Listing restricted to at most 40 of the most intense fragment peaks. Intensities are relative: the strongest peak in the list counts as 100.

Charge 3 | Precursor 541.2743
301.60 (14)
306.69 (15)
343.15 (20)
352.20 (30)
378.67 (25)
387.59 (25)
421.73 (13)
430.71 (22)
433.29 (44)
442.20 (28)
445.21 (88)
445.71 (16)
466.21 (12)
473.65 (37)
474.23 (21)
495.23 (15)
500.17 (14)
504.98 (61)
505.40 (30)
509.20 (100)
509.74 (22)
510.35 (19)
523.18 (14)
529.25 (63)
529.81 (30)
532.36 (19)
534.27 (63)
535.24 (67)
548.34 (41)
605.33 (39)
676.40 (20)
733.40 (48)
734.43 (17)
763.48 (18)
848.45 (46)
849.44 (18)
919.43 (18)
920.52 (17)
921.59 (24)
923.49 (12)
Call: [TMTpro]-HC[Carbamidomethyl]TADGAAPVYR
ID confidence: 0.99
Mods: a TMTpro tag on the N-terminus and carbamidomethylation on C2
Elemental formula: C63[13C]7H109N19[15N]2O21S
Theoretical neutral mass: 1620.8003 Da
Mass error: +0.5 ppm
Cleavages seen: 8 of 11
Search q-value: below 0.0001
Organism: Streptomyces formicae
Measured neutral mass: 1620.801 Da
Order not shown by the fragments: P9-R12
Assignments:
509.20	b7++
445.21	b5++
535.24	precursor-H2O+++
534.27	y4+
733.40	y7+
848.45	y8+
605.33	y5+
473.65	b6++
352.20	b3++
442.20	b1+
676.40	y6+
849.44	y8+ isotope
919.43	y9+
734.43	y7+ isotope
301.60	b2++

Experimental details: In terms of species, the sample is from Streptomyces formicae. Recorded for this sample: material: whole-cell biomass; medium: SFM agar; time: 5 days growth. Digest: trypsin. Instrument and fragmentation method: Orbitrap Eclipse, CID. Low-resolution MS/MS; allow 0.5 m/z on fragment masses.